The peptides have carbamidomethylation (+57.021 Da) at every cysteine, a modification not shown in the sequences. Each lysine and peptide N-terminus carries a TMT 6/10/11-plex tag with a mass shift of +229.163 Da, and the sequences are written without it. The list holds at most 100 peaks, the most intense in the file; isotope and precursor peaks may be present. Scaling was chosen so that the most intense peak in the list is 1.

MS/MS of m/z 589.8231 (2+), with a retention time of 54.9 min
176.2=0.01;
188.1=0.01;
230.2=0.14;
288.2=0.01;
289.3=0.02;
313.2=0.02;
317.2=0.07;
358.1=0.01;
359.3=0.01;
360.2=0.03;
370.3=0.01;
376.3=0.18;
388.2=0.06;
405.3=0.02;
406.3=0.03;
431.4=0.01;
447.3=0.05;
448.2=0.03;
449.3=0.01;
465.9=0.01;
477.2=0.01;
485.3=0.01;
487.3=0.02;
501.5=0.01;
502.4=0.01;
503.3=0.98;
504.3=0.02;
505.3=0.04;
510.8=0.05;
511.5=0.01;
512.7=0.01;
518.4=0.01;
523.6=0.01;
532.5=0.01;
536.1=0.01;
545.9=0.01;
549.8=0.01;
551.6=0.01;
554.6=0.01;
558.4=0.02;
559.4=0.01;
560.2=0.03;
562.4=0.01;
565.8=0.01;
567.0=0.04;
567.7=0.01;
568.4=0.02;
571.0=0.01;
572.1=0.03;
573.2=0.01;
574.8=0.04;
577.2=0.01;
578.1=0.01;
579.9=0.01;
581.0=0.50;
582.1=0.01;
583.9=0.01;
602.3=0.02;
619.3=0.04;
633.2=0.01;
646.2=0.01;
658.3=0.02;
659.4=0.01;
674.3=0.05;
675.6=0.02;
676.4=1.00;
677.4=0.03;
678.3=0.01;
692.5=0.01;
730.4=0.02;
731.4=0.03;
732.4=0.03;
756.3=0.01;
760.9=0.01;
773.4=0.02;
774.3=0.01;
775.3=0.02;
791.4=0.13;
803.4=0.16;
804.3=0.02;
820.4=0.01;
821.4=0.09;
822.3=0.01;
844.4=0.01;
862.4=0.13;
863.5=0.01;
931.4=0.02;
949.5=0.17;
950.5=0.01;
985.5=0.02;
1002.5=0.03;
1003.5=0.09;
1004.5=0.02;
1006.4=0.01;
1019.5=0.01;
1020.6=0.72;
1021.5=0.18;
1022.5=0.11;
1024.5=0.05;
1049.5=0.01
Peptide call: SADGNEK
ID confidence: almost certain, 99%
PTMs: only the fixed ones | Formula: C43[13C]8H85N11[15N]2O18 | Precursor mass error: -2.4 ppm | Explained intensity: 58% | Cleavages seen: 6 of 6 | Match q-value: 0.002 | Source protein: 14-3-3 protein gamma (Ywhag, P61983) | Position in protein: 71-77 | Protein's organism: Rattus norvegicus | Measured neutral mass: 1177.632 Da | Residues whose order the peaks leave open: none
Fragment matches: y1 +K (376.3), y2 +E (505.3), y3 +N (619.3), y4 +G (676.4), y5 +D (791.4), y6 +A (862.4), b1 +S (317.2), b2 +A (388.2), b3 +D (503.3), b4 +G (560.2), b5 +N (674.3), b6 +E (803.4), y4-H2O (658.3), y5-H2O (773.4), a1 (289.3), a2 (360.2), a6 (775.3), precursor-H2O++ (581.0), b3 isotope (504.3), y4 isotope (677.4), b6 isotope (804.3), y6 isotope (863.5)

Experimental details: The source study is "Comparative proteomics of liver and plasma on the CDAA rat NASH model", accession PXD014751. The sample was prepared from Rattus norvegicus. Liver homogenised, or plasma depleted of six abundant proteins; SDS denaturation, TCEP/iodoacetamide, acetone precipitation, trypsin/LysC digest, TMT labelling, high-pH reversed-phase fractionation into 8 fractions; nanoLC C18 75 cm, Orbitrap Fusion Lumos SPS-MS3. Sample details: strain: Han Wistar (RjHan:WI); time: 12 weeks on diet; diet: CDAA and CSAA animals mixed in one TMT plex. Peptides were produced with trypsin as the protease. Data were collected with CID fragmentation on Orbitrap Fusion Lumos. Fragments were measured at unit resolution, so match them within 0.5 m/z.